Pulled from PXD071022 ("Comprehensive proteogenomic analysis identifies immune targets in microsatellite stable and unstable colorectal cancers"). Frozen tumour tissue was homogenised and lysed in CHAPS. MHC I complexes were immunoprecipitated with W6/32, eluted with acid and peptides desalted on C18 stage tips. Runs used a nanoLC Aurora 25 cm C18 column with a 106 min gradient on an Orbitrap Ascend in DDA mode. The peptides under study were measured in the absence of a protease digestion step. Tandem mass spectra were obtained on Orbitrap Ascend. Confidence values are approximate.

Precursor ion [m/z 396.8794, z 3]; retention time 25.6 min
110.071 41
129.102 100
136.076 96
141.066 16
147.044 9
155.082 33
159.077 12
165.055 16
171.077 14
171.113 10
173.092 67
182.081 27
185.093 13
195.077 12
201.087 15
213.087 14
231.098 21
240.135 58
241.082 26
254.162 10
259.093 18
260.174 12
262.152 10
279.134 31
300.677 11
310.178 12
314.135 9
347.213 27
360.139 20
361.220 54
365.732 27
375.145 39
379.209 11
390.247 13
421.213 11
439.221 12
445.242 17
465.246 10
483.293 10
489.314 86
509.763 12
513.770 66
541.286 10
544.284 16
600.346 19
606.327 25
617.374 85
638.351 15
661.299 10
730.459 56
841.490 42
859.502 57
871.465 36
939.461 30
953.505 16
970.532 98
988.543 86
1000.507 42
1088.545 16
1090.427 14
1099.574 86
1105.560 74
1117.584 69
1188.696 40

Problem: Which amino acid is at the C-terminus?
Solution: It is valine (V).

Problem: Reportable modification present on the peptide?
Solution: Negative.

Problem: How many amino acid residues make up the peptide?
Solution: Length: 10 residues.

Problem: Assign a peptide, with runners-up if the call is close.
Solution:
1. AEEELQKSRV - 99%

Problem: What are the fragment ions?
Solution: 361.220 -> y3, 489.314 -> y4, 617.374 -> y5, 730.459 -> y6, 365.732 -> y6(2+), 859.502 -> y7, 988.543 -> y8, 1117.584 -> y9, 201.087 -> b2, 600.346 -> y5-NH3, 300.677 -> y5-NH3(2+), 841.490 -> y7-H2O, 970.532 -> y8-H2O, 1099.574 -> y9-H2O, 173.092 -> a2, 231.098 -> int(EE-CO), 241.082 -> int(EE-H2O), 259.093 -> int(EE)

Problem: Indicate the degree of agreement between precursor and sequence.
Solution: The expected m/z is 396.8788, making the error +1.5 ppm.